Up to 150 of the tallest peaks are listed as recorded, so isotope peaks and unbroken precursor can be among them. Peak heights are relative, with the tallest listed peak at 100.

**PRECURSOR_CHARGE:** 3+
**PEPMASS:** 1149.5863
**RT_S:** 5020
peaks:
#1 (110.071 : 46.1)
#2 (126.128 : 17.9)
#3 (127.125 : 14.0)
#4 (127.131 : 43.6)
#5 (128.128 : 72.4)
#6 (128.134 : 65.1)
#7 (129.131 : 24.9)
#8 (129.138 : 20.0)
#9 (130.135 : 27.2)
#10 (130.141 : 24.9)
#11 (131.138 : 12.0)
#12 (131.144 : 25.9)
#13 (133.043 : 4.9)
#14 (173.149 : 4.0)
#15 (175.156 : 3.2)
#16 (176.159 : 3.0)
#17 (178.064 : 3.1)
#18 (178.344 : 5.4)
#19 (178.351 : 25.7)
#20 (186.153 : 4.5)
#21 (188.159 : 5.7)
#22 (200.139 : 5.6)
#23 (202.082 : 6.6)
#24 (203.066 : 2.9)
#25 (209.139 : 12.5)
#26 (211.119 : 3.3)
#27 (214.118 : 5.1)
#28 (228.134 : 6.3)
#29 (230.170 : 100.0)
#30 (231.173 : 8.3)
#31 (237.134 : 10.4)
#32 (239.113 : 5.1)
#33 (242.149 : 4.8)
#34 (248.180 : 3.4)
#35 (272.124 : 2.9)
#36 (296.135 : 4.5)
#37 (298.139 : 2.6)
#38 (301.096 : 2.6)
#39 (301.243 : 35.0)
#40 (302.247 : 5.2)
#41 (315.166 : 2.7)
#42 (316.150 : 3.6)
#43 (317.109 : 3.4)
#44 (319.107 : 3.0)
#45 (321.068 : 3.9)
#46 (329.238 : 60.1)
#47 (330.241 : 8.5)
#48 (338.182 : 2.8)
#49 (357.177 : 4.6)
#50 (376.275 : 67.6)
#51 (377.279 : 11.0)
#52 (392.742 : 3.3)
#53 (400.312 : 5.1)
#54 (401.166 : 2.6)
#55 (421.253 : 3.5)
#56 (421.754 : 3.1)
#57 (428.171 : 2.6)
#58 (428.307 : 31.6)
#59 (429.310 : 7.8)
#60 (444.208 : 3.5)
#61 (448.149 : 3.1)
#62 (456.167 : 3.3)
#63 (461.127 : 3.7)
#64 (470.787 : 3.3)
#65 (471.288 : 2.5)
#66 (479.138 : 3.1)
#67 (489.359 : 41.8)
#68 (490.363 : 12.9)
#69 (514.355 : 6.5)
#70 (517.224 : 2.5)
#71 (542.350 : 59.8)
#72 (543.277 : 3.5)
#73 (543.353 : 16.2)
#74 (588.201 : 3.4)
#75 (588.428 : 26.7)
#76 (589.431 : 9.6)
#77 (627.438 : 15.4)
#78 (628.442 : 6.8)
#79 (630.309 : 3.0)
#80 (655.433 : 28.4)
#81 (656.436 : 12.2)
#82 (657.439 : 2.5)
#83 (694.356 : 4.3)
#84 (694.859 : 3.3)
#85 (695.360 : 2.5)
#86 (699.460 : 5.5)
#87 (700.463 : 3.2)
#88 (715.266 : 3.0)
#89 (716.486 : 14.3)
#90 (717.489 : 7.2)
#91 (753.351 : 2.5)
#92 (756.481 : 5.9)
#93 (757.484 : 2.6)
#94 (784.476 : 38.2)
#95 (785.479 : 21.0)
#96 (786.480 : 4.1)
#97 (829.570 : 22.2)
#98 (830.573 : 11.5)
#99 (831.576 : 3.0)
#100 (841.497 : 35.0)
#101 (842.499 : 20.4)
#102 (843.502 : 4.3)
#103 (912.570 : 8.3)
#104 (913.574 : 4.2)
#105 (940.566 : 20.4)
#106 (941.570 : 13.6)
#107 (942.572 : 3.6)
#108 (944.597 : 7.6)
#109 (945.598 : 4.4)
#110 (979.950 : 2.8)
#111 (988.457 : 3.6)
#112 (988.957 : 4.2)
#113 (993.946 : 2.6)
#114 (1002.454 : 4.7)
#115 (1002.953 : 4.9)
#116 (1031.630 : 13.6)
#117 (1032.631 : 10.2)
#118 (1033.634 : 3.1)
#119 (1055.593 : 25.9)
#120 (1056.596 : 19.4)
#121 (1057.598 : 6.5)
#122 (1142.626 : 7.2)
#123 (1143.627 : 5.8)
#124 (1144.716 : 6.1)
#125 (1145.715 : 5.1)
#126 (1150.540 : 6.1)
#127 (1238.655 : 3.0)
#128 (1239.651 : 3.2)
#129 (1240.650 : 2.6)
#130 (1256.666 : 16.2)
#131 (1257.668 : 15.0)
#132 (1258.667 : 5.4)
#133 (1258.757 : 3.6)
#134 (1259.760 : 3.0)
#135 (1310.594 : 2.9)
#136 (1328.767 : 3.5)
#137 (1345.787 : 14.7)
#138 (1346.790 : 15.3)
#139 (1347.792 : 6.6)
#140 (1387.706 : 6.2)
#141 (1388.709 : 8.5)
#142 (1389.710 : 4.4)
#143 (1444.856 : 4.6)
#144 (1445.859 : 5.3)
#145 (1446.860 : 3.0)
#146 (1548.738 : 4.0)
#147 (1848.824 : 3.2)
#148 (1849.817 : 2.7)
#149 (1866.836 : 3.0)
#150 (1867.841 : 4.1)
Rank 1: (tmt)-VVNIEGVDSNMC(cam)C(cam)GTHVSNLSDLQVIK(tmt)
Confidence in the match: 0.99
Formula: C139[13C]8H246N38[15N]2O48S3; Explained intensity: 91%; Source protein: Alanyl-tRNA editing protein Aarsd1 (AARSD1, Q9BTE6); Residues the ladder does not order: C12-H16
Assigned peaks: imm H at 110.071; reporter at 126.128; reporter at 127.125; reporter at 127.131; reporter at 128.128; reporter at 128.134; reporter at 129.131; reporter at 129.138; reporter at 130.135; reporter at 130.141; reporter at 131.138; reporter at 131.144; imm C(cam) at 133.043; NI-CO internal at 200.139; SN internal at 202.082; DS internal at 203.066; HV-CO internal at 209.139; TH-CO internal at 211.119; VN internal at 214.118; NI internal at 228.134; cleaved tag at 230.170; cleaved tag isotope at 231.173; HV internal at 237.134; TH internal at 239.113; LQ internal at 242.149; GVD internal at 272.124; GTH internal at 296.135; LSD-H2O internal at 298.139; C(cam)GT-H2O internal at 301.096; a1+ at 301.243; a1+ isotope at 302.247; SNL internal at 315.166; LSD internal at 316.150; DSN internal at 317.109; C(cam)GT internal at 319.107; C(cam)C(cam) internal at 321.068; b1+ at 329.238; b1+ isotope at 330.241; THV internal at 338.182; NIE internal at 357.177; y1+ at 376.275; y1+ isotope at 377.279; a2+ at 400.312; EGVD internal at 401.166; b2+ at 428.307; b2+ isotope at 429.310; SDLQ internal at 444.208; DSNM internal at 448.149; C(cam)GTH internal at 456.167; C(cam)C(cam)GT internal at 479.138; y2+ at 489.359; y2+ isotope at 490.363; a3+ at 514.355; b3+ at 542.350; b3+ isotope at 543.353; y3+ at 588.428; y3+ isotope at 589.431; a4+ at 627.438; a4+ isotope at 628.442; b4+ at 655.433; b4+ isotope at 656.436; b4+ 2nd isotope at 657.439; y4-NH3+ at 699.460; y4-NH3+ isotope at 700.463; y4+ at 716.486; y4+ isotope at 717.489; a5+ at 756.481; a5+ isotope at 757.484; b5+ at 784.476; b5+ isotope at 785.479; b5+ 2nd isotope at 786.480; y5+ at 829.570; y5+ isotope at 830.573; y5+ 2nd isotope at 831.576; b6+ at 841.497; b6+ isotope at 842.499; b6+ 2nd isotope at 843.502; a7+ at 912.570; a7+ isotope at 913.574; b7+ at 940.566; b7+ isotope at 941.570; b7+ 2nd isotope at 942.572; y6+ at 944.597; y6+ isotope at 945.598; y7+ at 1031.630; y7+ isotope at 1032.631; y7+ 2nd isotope at 1033.634; b8+ at 1055.593; b8+ isotope at 1056.596; b8+ 2nd isotope at 1057.598; b9+ at 1142.626; b9+ isotope at 1143.627; y8+ at 1144.716; y8+ isotope at 1145.715; b10-H2O+ at 1238.655; b10-NH3+ at 1239.651; b10-NH3+ isotope at 1240.650; b10+ at 1256.666; b10+ isotope at 1257.668; b10+ 2nd isotope at 1258.667; y9+ at 1258.757; y9+ isotope at 1259.760; y10-NH3+ at 1328.767; y10+ at 1345.787; y10+ isotope at 1346.790; y10+ 2nd isotope at 1347.792; b11+ at 1387.706; b11+ isotope at 1388.709; b11+ 2nd isotope at 1389.710; y11+ at 1444.856; y11+ isotope at 1445.859; y11+ 2nd isotope at 1446.860; b15-NH3+ at 1848.824; b15-NH3+ isotope at 1849.817

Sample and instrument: Organisms in this study: Homo sapiens and Mus musculus. Sample details: material: patient-derived xenograft tumor; clinical group: ER-positive breast cancer; fraction: 05. The protease here was trypsin. Fragmentation: HCD; instrument: LTQ Orbitrap.